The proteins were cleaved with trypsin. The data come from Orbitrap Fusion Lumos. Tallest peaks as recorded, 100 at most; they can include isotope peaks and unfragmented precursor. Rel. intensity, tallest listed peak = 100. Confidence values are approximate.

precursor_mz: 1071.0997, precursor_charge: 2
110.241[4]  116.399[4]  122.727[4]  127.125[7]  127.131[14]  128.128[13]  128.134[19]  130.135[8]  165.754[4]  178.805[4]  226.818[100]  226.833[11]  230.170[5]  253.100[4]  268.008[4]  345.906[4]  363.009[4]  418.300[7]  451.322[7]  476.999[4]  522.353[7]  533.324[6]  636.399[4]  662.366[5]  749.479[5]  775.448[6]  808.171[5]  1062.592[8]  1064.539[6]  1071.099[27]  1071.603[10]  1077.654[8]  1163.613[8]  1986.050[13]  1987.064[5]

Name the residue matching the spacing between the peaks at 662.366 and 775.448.
Here the gap is 113.082, a match for leucine or isoleucine (L/I) with its residue mass of 113.084.

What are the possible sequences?
[+304.2071]-IDQ[+0.9840]LSSDVQTLNAK[+304.2071] (confidence 0.99)

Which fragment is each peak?
127.125 tag reporter, 127.131 tag reporter, 128.128 tag reporter, 128.134 tag reporter, 130.135 tag reporter, 418.300 b_1, 451.322 y_1, 522.353 y_2, 533.324 b_2, 636.399 y_3, 662.366 b_3, 749.479 y_4, 775.448 b_4, 1062.592 precursor-NH3^2, 1064.539 b_7, 1071.099 precursor^2, 1071.603 precursor^2 M+1, 1077.654 y_7, 1163.613 b_8

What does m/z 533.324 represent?
Identity of m/z 533.324: b_2 - the first 2 residues (ID), charge 1+.

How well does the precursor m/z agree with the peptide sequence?
Calc. m/z 1071.1009, error -1.1 ppm.

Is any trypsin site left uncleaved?
The peptide contains none.

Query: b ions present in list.
b1, b2, b3, b4, b7 and b8.